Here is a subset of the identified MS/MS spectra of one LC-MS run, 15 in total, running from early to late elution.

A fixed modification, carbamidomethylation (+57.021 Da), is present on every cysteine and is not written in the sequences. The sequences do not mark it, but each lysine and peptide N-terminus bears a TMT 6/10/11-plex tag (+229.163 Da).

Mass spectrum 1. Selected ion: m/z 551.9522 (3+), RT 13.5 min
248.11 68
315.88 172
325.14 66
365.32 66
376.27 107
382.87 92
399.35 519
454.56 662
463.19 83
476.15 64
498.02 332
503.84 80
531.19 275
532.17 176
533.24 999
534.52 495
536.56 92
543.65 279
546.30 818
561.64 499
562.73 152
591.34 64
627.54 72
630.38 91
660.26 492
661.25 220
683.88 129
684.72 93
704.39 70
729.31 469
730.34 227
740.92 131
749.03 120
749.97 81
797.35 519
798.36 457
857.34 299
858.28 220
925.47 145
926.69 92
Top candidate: SSEPVQHEENIR, confident
Formula: C66[13C]4H113N20[15N]O25
Precursor error: +1.6 ppm
Species: Mus musculus
Ions assigned:
y4	531.19
y5	660.26
y6	797.35
y6(2+)	399.35
y7	925.47
y7(2+)	463.19
y9(2+)	561.64
b3	533.24
b4	630.38
b5	729.31
b5(2+)	365.32
b6	857.34
b7(2+)	498.02
b10(2+)	683.88
y8-H2O(2+)	503.84
a2	376.27
y5 M+1	661.25
b5 M+1	730.34

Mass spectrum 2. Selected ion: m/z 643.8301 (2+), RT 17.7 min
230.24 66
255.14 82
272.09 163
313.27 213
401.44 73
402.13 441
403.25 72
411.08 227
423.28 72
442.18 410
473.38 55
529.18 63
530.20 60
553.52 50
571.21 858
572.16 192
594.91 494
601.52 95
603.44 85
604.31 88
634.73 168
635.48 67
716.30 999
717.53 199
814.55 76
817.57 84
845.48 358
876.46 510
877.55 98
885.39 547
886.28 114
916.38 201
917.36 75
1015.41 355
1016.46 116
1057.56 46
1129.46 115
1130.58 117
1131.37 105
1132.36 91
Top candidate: GDAGADEAVPR, confident
Formula: C50[13C]4H88N15[15N]O20
Precursor error: -0.7 ppm
Species: Mus musculus
Ions assigned:
y2	272.09
y4	442.18
y5	571.21
y9	885.39
b2	402.13
b3	473.38
b4	530.20
b6	716.30
b7	845.48
b8	916.38
b9	1015.41
y2-NH3	255.14
parent-H2O(2+)	634.73
parent-NH3(2+)	635.48
b2 M+1	403.25
y5 M+1	572.16
y9 M+1	886.28
b8 M+1	917.36
b9 M+1	1016.46

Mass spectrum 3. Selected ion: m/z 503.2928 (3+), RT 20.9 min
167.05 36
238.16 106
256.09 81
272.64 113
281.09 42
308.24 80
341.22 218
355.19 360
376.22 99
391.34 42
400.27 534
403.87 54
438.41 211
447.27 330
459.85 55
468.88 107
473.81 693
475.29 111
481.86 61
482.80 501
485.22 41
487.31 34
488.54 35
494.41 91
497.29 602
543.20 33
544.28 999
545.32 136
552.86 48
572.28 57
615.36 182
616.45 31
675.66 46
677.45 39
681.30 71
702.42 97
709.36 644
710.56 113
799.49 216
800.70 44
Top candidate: STGPHPSAPAK, confident
Formula: C61[13C]8H112N16[15N]2O19
Precursor error: +0.4 ppm
Species: Mus musculus
Ions assigned:
y1	376.22
y3	544.28
y3(2+)	272.64
y4	615.36
y4(2+)	308.24
y5	702.42
y6	799.49
y6(2+)	400.27
y7(2+)	468.88
b3	475.29
b3(2+)	238.16
b4	572.28
b5	709.36
b5(2+)	355.19
b6(2+)	403.87
b8(2+)	482.80
y6-H2O(2+)	391.34
y7-H2O(2+)	459.85
b7-H2O(2+)	438.41
b8-H2O(2+)	473.81
y2 or a3	447.27
parent-H2O(3+)	497.29
y3 M+1	545.32
y4 M+1	616.45

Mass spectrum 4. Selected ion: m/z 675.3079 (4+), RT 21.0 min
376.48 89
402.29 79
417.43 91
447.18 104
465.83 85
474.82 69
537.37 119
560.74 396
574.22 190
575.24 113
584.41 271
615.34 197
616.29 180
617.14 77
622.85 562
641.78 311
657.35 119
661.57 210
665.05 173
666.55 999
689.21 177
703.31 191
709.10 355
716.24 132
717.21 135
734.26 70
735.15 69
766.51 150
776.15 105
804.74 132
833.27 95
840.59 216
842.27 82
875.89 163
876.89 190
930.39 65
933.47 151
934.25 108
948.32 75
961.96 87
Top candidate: SHLAEDSQTHSADAADGSDGDLNR, probable
Formula: C104[13C]4H169N34[15N]O46
Precursor error: -1.5 ppm
Species: Mus musculus
Ions assigned:
y3	402.29
y5	574.22
y6	689.21
y8	833.27
y8(2+)	417.43
y9	948.32
y9(2+)	474.82
b14(2+)	840.59
b14(3+)	560.74
b15(2+)	875.89
b16(2+)	933.47
b16(3+)	622.85
b17(2+)	961.96
b17(3+)	641.78
b19(3+)	709.10
b21(3+)	766.51
b23(3+)	842.27
y9-H2O	930.39

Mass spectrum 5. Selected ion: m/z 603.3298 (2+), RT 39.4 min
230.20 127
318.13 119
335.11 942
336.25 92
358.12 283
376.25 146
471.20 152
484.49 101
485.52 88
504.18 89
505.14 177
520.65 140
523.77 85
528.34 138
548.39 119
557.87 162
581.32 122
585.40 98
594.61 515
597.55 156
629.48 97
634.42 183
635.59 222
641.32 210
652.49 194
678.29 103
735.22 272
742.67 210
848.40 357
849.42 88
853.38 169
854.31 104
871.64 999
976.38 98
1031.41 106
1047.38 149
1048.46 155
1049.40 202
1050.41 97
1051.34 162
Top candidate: QLGLTECR, confident
Formula: C47[13C]4H89N14[15N]O16S
Precursor error: +1.1 ppm
Ions assigned:
y2	335.11
y5	678.29
y6	735.22
y7	848.40
b1	358.12
b2	471.20
b3	528.34
b4	641.32
b6	871.64
b7	1031.41
y2-NH3	318.13
b6-H2O	853.38
parent-H2O(2+)	594.61
y7 M+1	849.42
b6-H2O M+1	854.31

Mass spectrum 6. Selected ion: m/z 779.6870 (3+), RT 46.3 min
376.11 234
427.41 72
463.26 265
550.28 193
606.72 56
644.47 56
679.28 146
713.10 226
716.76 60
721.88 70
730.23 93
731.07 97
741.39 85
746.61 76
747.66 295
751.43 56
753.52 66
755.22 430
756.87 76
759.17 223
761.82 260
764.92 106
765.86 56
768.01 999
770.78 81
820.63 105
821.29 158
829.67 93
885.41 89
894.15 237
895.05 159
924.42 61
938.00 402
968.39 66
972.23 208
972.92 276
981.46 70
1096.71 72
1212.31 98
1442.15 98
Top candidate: AESCGSFDETESEESSK, confident
Formula: C89[13C]8H151N21[15N]2O41S
Precursor error: +1.0 ppm
Ions assigned:
y1	376.11
y2	463.26
y3	550.28
y4	679.28
y11(2+)	759.17
b6	821.29
b7	968.39
b9	1212.31
b9(2+)	606.72
b11(2+)	721.88
b13(2+)	829.67
b14(2+)	894.15
b15(2+)	938.00
b16(2+)	981.46
b13-H2O(2+)	820.63
b14-H2O(2+)	885.41
b16-H2O(2+)	972.23

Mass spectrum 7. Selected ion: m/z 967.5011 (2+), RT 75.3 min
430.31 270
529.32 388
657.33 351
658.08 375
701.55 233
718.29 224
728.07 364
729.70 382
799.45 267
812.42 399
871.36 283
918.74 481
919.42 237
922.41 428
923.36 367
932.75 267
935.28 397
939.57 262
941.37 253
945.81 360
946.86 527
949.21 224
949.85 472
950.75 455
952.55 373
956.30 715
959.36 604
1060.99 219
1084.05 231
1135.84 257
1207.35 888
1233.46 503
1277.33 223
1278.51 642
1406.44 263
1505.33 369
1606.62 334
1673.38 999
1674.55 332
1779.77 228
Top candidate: VTVQAACGNSVLQDSR, probable
Formula: C76[13C]4H137N24[15N]O28S
Precursor error: -0.7 ppm
Ions assigned:
y8	918.74
y12	1277.33
b2	430.31
b3	529.32
b4	657.33
b6	799.45
b7	959.36
b7-H2O	941.37

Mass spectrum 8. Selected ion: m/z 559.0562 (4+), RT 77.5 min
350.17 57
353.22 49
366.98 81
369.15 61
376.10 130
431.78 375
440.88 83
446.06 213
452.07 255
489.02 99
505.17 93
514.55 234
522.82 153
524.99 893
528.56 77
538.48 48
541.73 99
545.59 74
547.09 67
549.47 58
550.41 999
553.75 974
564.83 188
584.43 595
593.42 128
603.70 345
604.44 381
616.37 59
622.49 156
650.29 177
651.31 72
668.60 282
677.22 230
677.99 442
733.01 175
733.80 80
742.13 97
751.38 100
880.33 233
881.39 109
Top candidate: EAGYTEFTGPPQKPPR, probable
Formula: C96[13C]8H159N23[15N]2O29
Precursor error: +0.6 ppm
Species: Mus musculus
Ions assigned:
y3	369.15
y7(2+)	524.99
y8(2+)	553.75
y9(2+)	603.70
y10(2+)	677.22
y10(3+)	452.07
y11(2+)	742.13
b4	650.29
b5	751.38
b6	880.33
b8(2+)	564.83
b9(2+)	593.42
y10-H2O(2+)	668.60
b9-H2O(2+)	584.43
b4 M+1	651.31
b6 M+1	881.39

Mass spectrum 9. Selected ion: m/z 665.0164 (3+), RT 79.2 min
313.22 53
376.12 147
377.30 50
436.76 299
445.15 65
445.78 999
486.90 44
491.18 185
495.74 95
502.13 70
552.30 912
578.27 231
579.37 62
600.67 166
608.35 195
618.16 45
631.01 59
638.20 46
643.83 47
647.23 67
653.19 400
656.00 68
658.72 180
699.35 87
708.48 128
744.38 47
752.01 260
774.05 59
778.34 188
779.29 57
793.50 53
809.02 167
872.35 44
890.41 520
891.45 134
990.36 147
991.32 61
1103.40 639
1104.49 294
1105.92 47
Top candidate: LTSSCPDLPSQSDK, confident
Formula: C78[13C]8H143N19[15N]2O30S
Precursor error: +1.7 ppm
Species: Mus musculus
Ions assigned:
y1	376.12
y2	491.18
y3	578.27
y6	890.41
y6(2+)	445.78
y7(2+)	502.13
y9(2+)	608.35
b4	618.16
b5	778.34
b7	990.36
b7(2+)	495.74
b8	1103.40
b8(2+)	552.30
b9(2+)	600.67
b11(2+)	708.48
b12(2+)	752.01
y6-H2O	872.35
b11-H2O(2+)	699.35
y1 M+1	377.30
y3 M+1	579.37
b5 M+1	779.29
y6 M+1	891.45
b7 M+1	991.32
b8 M+1	1104.49

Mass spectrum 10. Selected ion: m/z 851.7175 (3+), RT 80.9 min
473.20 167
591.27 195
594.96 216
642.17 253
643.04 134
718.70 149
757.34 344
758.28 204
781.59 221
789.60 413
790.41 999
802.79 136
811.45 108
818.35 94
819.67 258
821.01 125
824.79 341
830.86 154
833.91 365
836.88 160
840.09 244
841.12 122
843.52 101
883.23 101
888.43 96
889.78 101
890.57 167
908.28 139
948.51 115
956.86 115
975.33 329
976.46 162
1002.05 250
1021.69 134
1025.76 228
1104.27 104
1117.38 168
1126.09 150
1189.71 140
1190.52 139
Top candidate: TENDENGQAENFSMDPQLER, probable
Formula: C101[13C]4H162N29[15N]O42S
Precursor error: +0.7 ppm
Species: Mus musculus
Ions assigned:
y5	642.17
y6	757.34
y7	888.43
y8	975.33
y12(2+)	718.70
y14(2+)	811.45
b5	818.35
b8	1117.38
b12(2+)	789.60
b14-H2O(2+)	889.78
y5 M+1	643.04
y6 M+1	758.28
y8 M+1	976.46

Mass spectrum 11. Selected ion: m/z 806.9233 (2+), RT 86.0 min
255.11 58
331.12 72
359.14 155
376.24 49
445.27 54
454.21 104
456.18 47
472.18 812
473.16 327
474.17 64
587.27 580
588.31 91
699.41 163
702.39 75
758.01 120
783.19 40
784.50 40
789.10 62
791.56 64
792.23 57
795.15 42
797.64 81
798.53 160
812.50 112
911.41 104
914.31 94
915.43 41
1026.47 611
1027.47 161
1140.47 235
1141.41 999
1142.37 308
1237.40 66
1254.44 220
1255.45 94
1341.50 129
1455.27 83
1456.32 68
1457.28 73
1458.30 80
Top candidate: ENPELVDDLSPR, confident
Formula: C66[13C]4H114N17[15N]O25
Precursor error: +0.8 ppm
Species: Mus musculus
Ions assigned:
y4	472.18
y5	587.27
y6	702.39
y8	914.31
y10	1140.47
b4	699.41
b5	812.50
b6	911.41
b7	1026.47
b8	1141.41
b10	1341.50
y2-NH3	255.11
y4-H2O	454.21
y7-H2O	783.19
b2-NH3	456.18
b5-NH3	795.15
a1	331.12
a2	445.27
a5	784.50
y3 or b1	359.14
y11 or b9	1254.44
parent-H2O(2+)	797.64
y5 M+1	588.31
y8 M+1	915.43
b7 M+1	1027.47
b8 M+1	1142.37

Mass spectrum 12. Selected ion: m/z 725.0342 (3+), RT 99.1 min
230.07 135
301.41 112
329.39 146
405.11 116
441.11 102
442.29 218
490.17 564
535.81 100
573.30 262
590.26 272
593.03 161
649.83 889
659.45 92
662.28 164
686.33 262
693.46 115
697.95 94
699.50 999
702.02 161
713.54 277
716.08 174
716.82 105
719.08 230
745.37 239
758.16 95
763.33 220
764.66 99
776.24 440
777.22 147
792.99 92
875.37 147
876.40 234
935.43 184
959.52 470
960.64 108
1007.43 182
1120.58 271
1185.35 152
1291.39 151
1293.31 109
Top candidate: ASIDEPEVDIVGEGQTER, probable
Formula: C88[13C]4H150N23[15N]O36
Precursor error: +2.7 ppm
Species: Mus musculus
Ions assigned:
y3	405.11
y5	590.26
y7	776.24
y8	875.37
b5	745.37
b8(2+)	535.81
b10(2+)	649.83
b11(2+)	699.50
b16(2+)	935.43
y7 M+1	777.22

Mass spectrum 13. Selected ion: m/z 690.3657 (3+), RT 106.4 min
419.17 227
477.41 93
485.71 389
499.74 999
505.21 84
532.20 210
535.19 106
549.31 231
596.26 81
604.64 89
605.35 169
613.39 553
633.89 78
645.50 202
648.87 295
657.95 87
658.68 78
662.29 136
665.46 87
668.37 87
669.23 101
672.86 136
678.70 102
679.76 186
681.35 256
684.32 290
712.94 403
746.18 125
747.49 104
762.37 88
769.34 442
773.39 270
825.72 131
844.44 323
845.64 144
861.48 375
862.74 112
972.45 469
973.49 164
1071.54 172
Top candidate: QVCEDHVQAQILPFR, confident
Formula: C88[13C]4H146N25[15N]O26S
Precursor error: +1.2 ppm
Species: Mus musculus
Ions assigned:
y3	419.17
y4	532.20
y6	773.39
y7	844.44
y8	972.45
y9	1071.54
y11(2+)	662.29
b4	746.18
b5	861.48
b6(2+)	499.74
b7(2+)	549.31
b8(2+)	613.39
b9(2+)	648.87
b10(2+)	712.94
b11(2+)	769.34
b12(2+)	825.72
parent-H2O(3+)	684.32
y7 M+1	845.64
y8 M+1	973.49

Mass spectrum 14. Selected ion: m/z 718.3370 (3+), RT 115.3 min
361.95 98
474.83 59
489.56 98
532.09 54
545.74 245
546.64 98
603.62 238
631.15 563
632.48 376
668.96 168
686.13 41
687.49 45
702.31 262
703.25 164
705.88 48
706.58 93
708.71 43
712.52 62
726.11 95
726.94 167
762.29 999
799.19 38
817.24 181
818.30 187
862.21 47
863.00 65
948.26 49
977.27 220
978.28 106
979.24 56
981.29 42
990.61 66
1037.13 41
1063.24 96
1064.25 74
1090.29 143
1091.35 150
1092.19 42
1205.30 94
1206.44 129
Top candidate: VQEEFDIDMDAPETER, probable
Formula: C88[13C]4H142N21[15N]O35S
Precursor error: +2.7 ppm
Ions assigned:
y5	631.15
y6	702.31
y7	817.24
y8	948.26
y8(2+)	474.83
y9	1063.24
y9(2+)	532.09
b5	862.21
b6	977.27
b7	1090.29
b7(2+)	545.74
b8	1205.30
b8(2+)	603.62
b9(2+)	668.96
b10(2+)	726.11
b11(2+)	762.29
y7-H2O	799.19
b6 M+1	978.28
y9 M+1	1064.25

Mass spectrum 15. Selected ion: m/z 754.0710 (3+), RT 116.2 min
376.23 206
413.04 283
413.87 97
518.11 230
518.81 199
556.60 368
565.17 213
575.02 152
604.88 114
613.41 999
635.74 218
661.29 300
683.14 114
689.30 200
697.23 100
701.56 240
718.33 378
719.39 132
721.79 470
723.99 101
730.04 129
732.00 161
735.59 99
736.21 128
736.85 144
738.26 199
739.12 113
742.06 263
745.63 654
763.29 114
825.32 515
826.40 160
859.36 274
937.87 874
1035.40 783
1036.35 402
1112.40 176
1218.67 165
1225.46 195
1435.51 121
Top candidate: DTTNPTPGVLPLPPPQACR, probable
Formula: C96[13C]4H163N26[15N]O30S
Precursor error: +1.2 ppm
Species: Mus musculus
Ions assigned:
y7	825.32
y7(2+)	413.04
y9	1035.40
y9(2+)	518.11
y10(2+)	575.02
y13(2+)	701.56
b4	661.29
b6	859.36
b9	1112.40
b9(2+)	556.60
b10	1225.46
b10(2+)	613.41
b12(2+)	718.33
y7 M+1	826.40
y9 M+1	1036.35

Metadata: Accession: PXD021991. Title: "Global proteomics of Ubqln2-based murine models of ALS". Species in the dataset: Homo sapiens and Mus musculus. Sample details: material: hippocampus; tmt channels: Ubqln2 knockout and wild type littermates mixed; method: TMT10-plex SPS-MS3, Orbitrap Fusion; fraction: 4. Peptides were generated by digestion with trypsin. Ion dissociation was performed by CID. Fragment masses are of low resolution, good to about 0.5 m/z.